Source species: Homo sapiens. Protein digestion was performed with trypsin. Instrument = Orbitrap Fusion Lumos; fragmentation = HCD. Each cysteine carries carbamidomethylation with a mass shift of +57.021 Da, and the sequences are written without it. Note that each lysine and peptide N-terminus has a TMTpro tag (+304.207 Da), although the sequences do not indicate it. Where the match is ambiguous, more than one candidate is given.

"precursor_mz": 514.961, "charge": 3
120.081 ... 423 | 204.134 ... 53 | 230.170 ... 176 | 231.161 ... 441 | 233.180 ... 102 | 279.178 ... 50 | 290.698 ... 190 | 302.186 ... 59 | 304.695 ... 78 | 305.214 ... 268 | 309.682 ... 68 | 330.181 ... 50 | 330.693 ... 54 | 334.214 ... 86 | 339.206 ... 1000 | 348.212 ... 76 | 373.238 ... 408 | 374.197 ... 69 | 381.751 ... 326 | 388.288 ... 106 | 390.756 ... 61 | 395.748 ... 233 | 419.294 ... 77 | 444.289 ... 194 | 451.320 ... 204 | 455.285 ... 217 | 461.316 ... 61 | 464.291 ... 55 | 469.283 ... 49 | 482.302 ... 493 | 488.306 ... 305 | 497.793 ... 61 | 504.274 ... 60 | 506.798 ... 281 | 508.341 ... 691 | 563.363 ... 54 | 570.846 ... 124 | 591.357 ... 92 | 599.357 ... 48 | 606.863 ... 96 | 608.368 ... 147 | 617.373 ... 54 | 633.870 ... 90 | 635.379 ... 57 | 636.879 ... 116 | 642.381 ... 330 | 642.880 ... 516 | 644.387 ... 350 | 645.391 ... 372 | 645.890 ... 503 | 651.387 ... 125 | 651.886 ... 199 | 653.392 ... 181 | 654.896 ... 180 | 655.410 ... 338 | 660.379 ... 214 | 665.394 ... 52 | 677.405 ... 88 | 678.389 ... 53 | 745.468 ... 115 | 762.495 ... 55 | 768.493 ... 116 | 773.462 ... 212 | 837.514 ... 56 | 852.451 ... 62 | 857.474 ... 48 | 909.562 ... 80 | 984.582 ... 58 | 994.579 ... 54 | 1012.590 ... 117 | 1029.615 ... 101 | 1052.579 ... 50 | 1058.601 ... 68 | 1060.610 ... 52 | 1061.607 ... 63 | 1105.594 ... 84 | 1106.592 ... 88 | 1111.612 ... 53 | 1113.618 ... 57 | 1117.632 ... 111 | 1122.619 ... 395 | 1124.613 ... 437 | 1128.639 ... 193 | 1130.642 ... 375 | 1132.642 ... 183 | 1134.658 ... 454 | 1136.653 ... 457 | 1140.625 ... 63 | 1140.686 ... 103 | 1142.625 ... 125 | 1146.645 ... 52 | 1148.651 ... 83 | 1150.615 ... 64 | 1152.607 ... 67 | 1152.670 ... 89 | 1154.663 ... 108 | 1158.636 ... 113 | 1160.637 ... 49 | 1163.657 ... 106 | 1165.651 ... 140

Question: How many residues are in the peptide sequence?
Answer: It has 7 residues.

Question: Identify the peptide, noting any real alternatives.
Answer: {"RFS[Phospho]LFGK": 0.95, "RFS[Phospho]IFGK": 0.05}

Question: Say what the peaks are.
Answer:
120.081,Imm-F
231.161,b1++
304.695,b2++
305.214,tag ion
339.206,b3-H3PO4++
395.748,b4-H3PO4++
451.320,y1
461.316,b1
469.283,b5-H3PO4++
482.302,parent-H3PO4+++
497.793,b6-H3PO4++
508.341,y2
591.357,b2-NH3
655.410,y3
677.405,b3-H3PO4
768.493,y4
837.514,y5-H3PO4
984.582,y6-H3PO4
994.579,b6-H3PO4